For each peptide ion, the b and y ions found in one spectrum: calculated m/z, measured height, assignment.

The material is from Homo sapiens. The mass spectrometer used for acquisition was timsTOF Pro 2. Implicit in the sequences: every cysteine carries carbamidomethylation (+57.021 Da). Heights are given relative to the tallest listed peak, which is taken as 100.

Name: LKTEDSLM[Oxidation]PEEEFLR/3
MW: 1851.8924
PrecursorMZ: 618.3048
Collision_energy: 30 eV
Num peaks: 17
394.213 43 b7 2+
435.271 45 y3
460.230 68 y7 2+
467.731 74 b8 2+
533.747 64 y8 2+
564.314 32 y4
580.779 41 b10 2+
587.304 31 b5
645.300 38 b11 2+
674.336 100 b6
693.357 74 y5
787.420 64 b7
822.399 31 y6
919.452 99 y7
934.455 60 b8
1066.487 33 y8
1266.604 22 y10

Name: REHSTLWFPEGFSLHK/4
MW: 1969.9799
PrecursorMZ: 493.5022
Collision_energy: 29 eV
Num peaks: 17
284.172 78 y2
286.151 73 b2
362.690 56 b6 2+
397.256 73 y3
423.210 65 b3
455.730 72 b7 2+
484.288 100 y4
529.264 81 b8 2+
611.290 89 b5
631.356 88 y5
688.378 70 y6
724.374 88 b6
817.420 49 y7
910.453 74 b7
914.473 71 y8
1057.521 64 b8
1061.542 82 y9

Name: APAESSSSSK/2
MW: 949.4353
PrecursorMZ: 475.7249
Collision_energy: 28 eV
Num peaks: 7
234.145 100 y2
321.177 87 y3
495.241 56 y5
582.273 30 y6
711.316 65 y7
782.353 48 y8
879.405 61 y9

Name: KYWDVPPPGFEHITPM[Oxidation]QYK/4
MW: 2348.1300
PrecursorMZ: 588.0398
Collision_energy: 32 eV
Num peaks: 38
292.166 10 b2
293.139 6 y4 2+
310.176 17 y2
341.665 4 y5 2+
392.189 2 y6 2+
395.200 6 b6 2+
438.235 4 y3
443.727 4 b7 2+
478.245 19 b3
517.260 7 y8 2+
520.764 1 b9 2+
581.782 5 y9 2+
585.270 4 y4
593.272 80 b4
594.298 5 b10 2+
655.316 3 y10 2+
658.819 2 b11 2+
682.323 41 y5
683.827 12 y11 2+
692.340 100 b5
732.353 51 y12 2+
780.879 49 y13 2+
783.371 33 y6
783.891 2 b13 2+
789.393 9 b6
829.406 9 y14 2+
834.414 1 b14 2+
886.446 2 b7
896.455 8 y7
936.453 1 y16 2+
1029.493 2 y17 2+
1033.514 8 y8
1040.520 2 b9
1162.556 3 y9
1187.588 1 b10
1309.625 2 y10
1366.646 4 y11
1463.699 1 y12

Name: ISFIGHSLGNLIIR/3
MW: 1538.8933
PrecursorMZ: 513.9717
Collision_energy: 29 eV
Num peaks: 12
511.809 47 y9 2+
540.320 42 y10 2+
596.862 59 y11 2+
628.414 19 y5
670.396 44 y12 2+
683.398 51 b13 2+
685.436 48 y6
713.912 100 y13 2+
798.520 28 y7
885.552 60 y8
1079.632 42 y10
1139.621 41 b11

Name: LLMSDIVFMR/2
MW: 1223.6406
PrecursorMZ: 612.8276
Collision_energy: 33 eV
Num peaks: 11
445.248 58 b4
453.228 100 y3
552.296 93 y4
560.275 61 b5
665.380 76 y5
673.359 44 b6
772.427 74 b7
780.407 11 y6
867.439 95 y7
998.480 99 y8
1111.564 55 y9

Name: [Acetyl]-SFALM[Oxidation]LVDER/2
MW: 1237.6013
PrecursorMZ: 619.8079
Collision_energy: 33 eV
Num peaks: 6
277.118 58 b2
419.188 81 y3
518.257 50 y4
631.341 66 y5
721.359 100 b6
820.427 50 b7

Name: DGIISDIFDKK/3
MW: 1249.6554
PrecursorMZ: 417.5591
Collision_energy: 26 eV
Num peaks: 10
275.208 93 y2
286.140 22 b3
383.211 72 y6 2+
390.235 100 y3
426.727 84 y7 2+
483.269 70 y8 2+
537.303 49 y4
650.387 79 y5
765.414 40 y6
852.446 54 y7

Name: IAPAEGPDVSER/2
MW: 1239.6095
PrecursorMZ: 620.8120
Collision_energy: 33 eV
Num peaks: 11
391.194 44 y3
482.261 68 b5
490.262 62 y4
539.282 86 b6
605.289 55 y5
702.342 75 y6
759.363 58 y7
888.406 100 y8
959.443 66 y9
1056.496 75 y10
1127.533 21 y11

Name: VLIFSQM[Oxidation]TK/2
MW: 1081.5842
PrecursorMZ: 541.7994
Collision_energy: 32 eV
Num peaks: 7
473.312 31 b4
523.254 47 y4
610.286 52 y5
688.403 56 b6
757.355 100 y6
870.439 69 y7
983.523 41 y8

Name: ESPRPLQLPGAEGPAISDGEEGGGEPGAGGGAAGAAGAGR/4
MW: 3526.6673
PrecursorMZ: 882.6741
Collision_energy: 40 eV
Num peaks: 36
360.199 46 y4
431.236 60 y5
461.261 89 b8 2+
470.236 26 b4
472.239 46 y13 2+
549.276 100 y15 2+
559.295 66 y7
567.289 41 b5
630.332 44 y8
638.338 63 b12 2+
666.849 77 b13 2+
680.373 27 b6
701.369 37 y9
758.390 48 y10
763.851 52 y20 2+
807.436 46 b16 2+
808.431 30 b7
815.412 77 y11
872.433 69 y12
921.515 78 b8
936.976 28 b19 2+
943.470 41 y13
1000.492 16 y14
1066.019 37 b21 2+
1075.589 42 b10
1097.545 51 y15
1098.499 43 y27 2+
1146.627 32 b11
1151.551 43 b24 2+
1191.531 29 y29 2+
1216.072 44 b25 2+
1275.669 37 b12
1283.609 36 y17
1328.628 38 b28 2+
1357.139 48 b29 2+
1700.897 25 b17

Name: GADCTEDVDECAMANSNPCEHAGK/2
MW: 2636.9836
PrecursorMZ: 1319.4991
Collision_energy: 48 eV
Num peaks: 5
541.273 85 y5
749.241 68 b7
798.356 100 y7
963.336 68 b9
1113.474 98 y10